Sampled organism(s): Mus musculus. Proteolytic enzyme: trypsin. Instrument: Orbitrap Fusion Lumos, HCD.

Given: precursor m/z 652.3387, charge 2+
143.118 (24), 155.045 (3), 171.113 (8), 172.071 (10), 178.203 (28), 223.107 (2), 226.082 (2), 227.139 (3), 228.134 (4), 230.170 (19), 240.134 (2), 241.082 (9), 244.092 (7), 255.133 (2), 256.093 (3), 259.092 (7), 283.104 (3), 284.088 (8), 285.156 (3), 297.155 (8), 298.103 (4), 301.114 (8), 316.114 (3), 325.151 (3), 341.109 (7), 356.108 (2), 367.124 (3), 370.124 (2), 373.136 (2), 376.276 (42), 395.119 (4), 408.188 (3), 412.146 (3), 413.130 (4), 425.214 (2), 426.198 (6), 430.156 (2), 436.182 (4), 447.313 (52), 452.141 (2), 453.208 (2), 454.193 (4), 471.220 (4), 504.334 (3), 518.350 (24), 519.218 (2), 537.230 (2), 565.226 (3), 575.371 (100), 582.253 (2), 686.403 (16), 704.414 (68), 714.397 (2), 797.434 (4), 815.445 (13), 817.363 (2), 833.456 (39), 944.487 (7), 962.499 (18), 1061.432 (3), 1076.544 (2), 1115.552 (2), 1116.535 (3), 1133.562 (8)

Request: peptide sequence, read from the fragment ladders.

The precursor ion at m/z 652.3387 carries charge 2+, so its neutral mass is 1302.663 Da.

y fragments, read from the C-terminus, starting with one water and one proton (19.018):
y1 376.276: +357.258 = K(+229.16)
y2 447.313: +71.037 = A
y3 518.350: +71.037 = A
y4 575.371: +57.021 = G
y5 704.414: +129.043 = E
y6 833.456: +129.042 = E
y7 962.499: +129.043 = E
y8 1076.544: +114.045 = N
y9 1133.562: +57.018 = G
Gap between the last y ion and the whole peptide (MH+): 170.11 = a gap (could be A + V, or G + L/I, in either order)

b series read N-terminus first; origin at a proton (1.007):
b2 171.113: +170.106 = a gap (could be A + V, or G + L/I, in either order)
b3 228.134: +57.021 = G
b5 471.220: +243.086 = a gap (could be D + Q, or E + N, or G + W, in either order)

From these steps alone: <170.106>GNEEEGAAK[+229.1629].

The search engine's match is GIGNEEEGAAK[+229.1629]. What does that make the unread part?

170.106: GI, 170.106 by calculation
Peptide mass: 1302.662 Da (calculated).

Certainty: 0.99
Fragment matches: 143.118 a2+ | 171.113 b2+ | 172.071 int. GN | 226.082 int. NE-H2O | 228.134 b3+ | 230.170 tag ion | 241.082 int. EE-H2O | 244.092 int. NE | 259.092 int. EE | 283.104 int. GNE-H2O | 285.156 int. IGN | 298.103 int. EEG-H2O | 301.114 int. GNE | 316.114 int. EEG | 325.151 b4-NH3+ | 373.136 int. NEE | 376.276 y1+ | 430.156 int. GNEE | 447.313 y2+ | 453.208 b5-H2O+ | 454.193 b5-NH3+ | 471.220 b5+ | 518.350 y3+ | 575.371 y4+ | 582.253 b6-H2O+ | 686.403 y5-H2O+ | 704.414 y5+ | 815.445 y6-H2O+ | 833.456 y6+ | 944.487 y7-H2O+ | 962.499 y7+ | 1076.544 y8+ | 1115.552 y9-H2O+ | 1116.535 y9-NH3+ | 1133.562 y9+